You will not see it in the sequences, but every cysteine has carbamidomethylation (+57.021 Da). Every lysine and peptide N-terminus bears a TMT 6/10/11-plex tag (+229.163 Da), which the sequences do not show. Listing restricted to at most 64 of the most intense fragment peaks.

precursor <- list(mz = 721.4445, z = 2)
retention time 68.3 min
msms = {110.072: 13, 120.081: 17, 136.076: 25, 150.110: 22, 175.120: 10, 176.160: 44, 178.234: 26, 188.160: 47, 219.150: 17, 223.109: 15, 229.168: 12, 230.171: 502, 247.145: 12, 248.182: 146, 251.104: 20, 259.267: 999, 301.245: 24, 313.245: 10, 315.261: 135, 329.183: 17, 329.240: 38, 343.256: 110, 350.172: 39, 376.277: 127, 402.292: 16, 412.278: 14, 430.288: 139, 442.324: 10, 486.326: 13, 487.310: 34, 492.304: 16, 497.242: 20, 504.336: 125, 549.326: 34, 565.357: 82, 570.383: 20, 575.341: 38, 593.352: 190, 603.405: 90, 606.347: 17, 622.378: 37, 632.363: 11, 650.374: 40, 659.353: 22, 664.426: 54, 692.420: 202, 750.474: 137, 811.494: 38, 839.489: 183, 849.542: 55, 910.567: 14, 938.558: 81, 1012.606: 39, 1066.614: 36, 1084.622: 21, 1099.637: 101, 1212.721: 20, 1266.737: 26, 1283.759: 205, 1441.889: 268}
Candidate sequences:
1. ISYVFVQK	near certain, 99%
Monoisotopic mass: 1440.8746 Da
Intensity explained: 61%
Backbone bonds with an ion: 7 of 7
Species: Bacillus subtilis
Observed mass: 1440.874 Da
Residues whose order the peaks leave open: none
Interpreted peaks: 120.081 (immonium F) | 136.076 (immonium Y) | 219.150 (internal VF-CO) | 223.109 (internal SY-CO) | 230.171 (whole tag) | 247.145 (internal VF) | 251.104 (internal SY) | 315.261 (a1+) | 343.256 (b1+) | 350.172 (internal SYV) | 376.277 (y1+) | 402.292 (a2+) | 412.278 (b2-H2O+) | 430.288 (b2+) | 486.326 (y2-H2O+) | 487.310 (y2-NH3+) | 497.242 (internal SYVF) | 504.336 (y2+) | 565.357 (a3+) | 575.341 (b3-H2O+) | 593.352 (b3+) | 603.405 (y3+) | 664.426 (a4+) | 692.420 (b4+) | 750.474 (y4+) | 811.494 (a5+) | 839.489 (b5+) | 849.542 (y5+) | 910.567 (a6+) | 938.558 (b6+) | 1012.606 (y6+) | 1066.614 (b7+) | 1099.637 (y7+) | 1441.889 (prec+)

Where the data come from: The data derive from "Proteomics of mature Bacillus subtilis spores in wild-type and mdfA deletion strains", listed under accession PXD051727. Organism of origin: Bacillus subtilis PY79. The sample: strain: PY79; material: mature spores; extract: high pH reversed-phase peptide fraction; fraction: 8. Enzymatic digestion was performed using trypsin. Note that the instrument was Orbitrap Fusion.